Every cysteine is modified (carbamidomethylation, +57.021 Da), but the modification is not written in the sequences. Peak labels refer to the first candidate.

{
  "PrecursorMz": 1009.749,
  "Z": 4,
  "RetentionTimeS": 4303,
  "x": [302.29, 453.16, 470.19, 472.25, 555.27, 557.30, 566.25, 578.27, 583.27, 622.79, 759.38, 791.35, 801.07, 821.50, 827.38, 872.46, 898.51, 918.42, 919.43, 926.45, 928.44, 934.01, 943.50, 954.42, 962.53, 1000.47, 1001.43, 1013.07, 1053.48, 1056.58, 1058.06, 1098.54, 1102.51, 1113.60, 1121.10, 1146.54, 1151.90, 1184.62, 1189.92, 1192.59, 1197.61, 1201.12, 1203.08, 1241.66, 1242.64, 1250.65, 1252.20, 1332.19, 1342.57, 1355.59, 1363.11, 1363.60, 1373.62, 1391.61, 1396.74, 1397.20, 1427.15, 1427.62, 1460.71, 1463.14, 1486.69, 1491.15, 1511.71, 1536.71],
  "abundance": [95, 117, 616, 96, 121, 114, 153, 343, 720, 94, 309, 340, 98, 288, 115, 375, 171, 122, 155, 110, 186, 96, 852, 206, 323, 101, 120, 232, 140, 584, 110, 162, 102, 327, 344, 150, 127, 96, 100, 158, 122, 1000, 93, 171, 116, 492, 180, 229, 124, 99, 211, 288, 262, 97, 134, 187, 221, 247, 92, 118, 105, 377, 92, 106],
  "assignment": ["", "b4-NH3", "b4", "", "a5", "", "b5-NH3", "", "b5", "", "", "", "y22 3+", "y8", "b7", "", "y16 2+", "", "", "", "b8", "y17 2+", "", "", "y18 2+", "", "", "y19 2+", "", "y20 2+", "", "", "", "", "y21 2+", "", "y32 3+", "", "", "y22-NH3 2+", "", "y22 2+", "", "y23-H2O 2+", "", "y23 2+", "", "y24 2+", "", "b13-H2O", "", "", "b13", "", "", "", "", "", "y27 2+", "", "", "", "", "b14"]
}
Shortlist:
* NPEEIPFTSTGAEYVCESTGAFLTEEKVQPHLKAGAK [0.90]
Bond coverage: 15 of 36
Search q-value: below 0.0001
Precursor neutral mass: 4034.967 Da
Residues the ladder does not order: N1-E4, P6-F7, S9-T10, G11-E13, F22-Q29, P30-K37

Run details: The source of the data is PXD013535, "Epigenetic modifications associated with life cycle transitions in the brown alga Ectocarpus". The sample is from Ectocarpus siliculosus. Sample details: strain: Ec32; material: histones from isolated nuclei; extract: acid-extracted histones, SDS-PAGE gel band, protease digest. Digestion was done with trypsin. Acquisition: HCD on Q Exactive HF-X.